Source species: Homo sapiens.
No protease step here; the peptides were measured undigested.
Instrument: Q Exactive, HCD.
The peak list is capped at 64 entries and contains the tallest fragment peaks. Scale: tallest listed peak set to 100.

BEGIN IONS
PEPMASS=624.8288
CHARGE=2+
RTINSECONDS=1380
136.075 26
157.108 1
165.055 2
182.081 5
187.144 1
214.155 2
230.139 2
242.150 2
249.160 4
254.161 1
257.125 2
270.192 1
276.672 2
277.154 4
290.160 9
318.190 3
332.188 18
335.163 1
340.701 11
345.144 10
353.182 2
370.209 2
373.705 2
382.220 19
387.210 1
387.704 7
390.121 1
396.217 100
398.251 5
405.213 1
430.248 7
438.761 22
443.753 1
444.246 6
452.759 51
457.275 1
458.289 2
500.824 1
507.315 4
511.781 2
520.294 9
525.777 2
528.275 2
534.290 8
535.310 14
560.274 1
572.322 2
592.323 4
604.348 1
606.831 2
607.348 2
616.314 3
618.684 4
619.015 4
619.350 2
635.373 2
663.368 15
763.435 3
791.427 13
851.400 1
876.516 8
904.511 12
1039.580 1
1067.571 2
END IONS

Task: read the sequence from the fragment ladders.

The precursor m/z of 624.8288 at charge 2+ translates to a neutral mass of 1247.643 Da.

y ladder, read from the C-terminal end, beginning with water plus a proton (19.018):
y1 182.081: +163.063 = Y
y2 345.144: +163.063 = Y
y(n) 851.400: +506.256 = an unresolved gap
The whole peptide (MH+) lies 397.25 above the last y ion, matching an unresolved gap

b ions, from the N-terminus, starting at a proton (1.007):
b2 270.192: +269.185 = perhaps L/I + R (order unknown)
b3 398.251: +128.059 = Q
b4 535.310: +137.059 = H
b5 663.368: +128.058 = Q
b6 791.427: +128.059 = Q
b7 904.511: +113.084 = L/I
b8 1067.571: +163.060 = Y
Remaining mass between the last b ion and MH+ - H2O: 163.07 = Y

These steps get as far as <gap 269.185>QHQQLYY, leaving the gaps open. L is written for L/I.

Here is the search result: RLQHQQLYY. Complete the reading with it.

269.185 = RL (calculated 269.185)
Calculated mass 1247.641 Da; observed 1247.643 Da.

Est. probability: 0.99
Peak annotations:
396.217,b6++
452.759,b7++
136.075,Y immonium
332.188,b5++
663.368,b5
535.310,b4
791.427,b6
904.511,b7
345.144,y2
876.516,a7
534.290,b8++
387.704,b6-NH3++
444.246,b7-NH3++
398.251,b3
182.081,y1
249.160,internal LY-CO
277.154,internal LY
507.315,a4
616.314,prec-NH3++
763.435,a6
257.125,internal QQ
525.777,b8-NH3++
214.155,internal LQ-CO
635.373,a5
242.150,internal LQ
1067.571,b8
370.209,internal QQL
443.753,b7-H2O++
270.192,b2
1039.580,a8
851.400,y6
405.213,internal QLY
387.210,b6-H2O++